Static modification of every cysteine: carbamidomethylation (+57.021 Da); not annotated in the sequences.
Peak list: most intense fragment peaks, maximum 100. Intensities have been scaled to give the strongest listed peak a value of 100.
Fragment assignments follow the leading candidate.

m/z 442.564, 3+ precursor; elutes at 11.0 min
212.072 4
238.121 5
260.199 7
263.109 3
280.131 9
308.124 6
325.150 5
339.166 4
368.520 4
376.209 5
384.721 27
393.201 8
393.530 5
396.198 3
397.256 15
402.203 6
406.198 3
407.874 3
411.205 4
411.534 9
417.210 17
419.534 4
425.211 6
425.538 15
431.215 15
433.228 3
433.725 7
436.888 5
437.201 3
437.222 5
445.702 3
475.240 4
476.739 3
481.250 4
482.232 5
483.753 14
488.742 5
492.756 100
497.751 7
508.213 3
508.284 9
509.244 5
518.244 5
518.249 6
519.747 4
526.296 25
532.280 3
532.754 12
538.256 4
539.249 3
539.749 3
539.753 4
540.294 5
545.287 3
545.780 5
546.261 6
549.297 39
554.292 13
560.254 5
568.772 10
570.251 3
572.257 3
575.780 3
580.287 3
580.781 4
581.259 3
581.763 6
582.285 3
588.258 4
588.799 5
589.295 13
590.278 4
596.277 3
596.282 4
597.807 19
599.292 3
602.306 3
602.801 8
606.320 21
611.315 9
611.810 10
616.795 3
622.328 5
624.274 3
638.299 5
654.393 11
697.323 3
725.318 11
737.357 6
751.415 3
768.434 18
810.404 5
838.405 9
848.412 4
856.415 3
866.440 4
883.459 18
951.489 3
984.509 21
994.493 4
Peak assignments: 260.199 (y2), 397.256 (y3), 526.296 (y4), 654.393 (y5), 768.434 (y6), 384.721 (y6++), 883.459 (y7), 984.509 (y8), 492.756 (y8++), 549.297 (y9++), 606.320 (y10++), 508.284 (y4-H2O), 751.415 (y6-NH3), 376.209 (y6-NH3++), 866.440 (y7-NH3), 433.228 (y7-H2O++), 433.725 (y7-NH3++), 483.753 (y8-H2O++), 540.294 (y9-H2O++), 597.807 (y10-NH3++), 325.150 (b3-NH3), 425.211 (b4-H2O), 436.888 (prec-NH3+++), 509.244 (internal NKEH), 437.222 (prec-NH3+++ 13C)
Potential peptides: {"NNITDNKEHLK": "99%"}
Formula: C55H92N18O20
Theoretical neutral mass: 1324.6735 Da
Explained intensity: 50%
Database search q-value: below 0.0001
Precursor neutral mass: 1324.670 Da
Order not fixed by the main ion series: L10-K11

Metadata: Source organism: Flavobacterium sp. F52. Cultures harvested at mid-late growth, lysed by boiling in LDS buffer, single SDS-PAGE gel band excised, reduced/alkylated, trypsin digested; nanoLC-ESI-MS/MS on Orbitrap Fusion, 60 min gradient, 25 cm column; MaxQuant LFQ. Digestion protease: trypsin. The measurements were made on Orbitrap Fusion.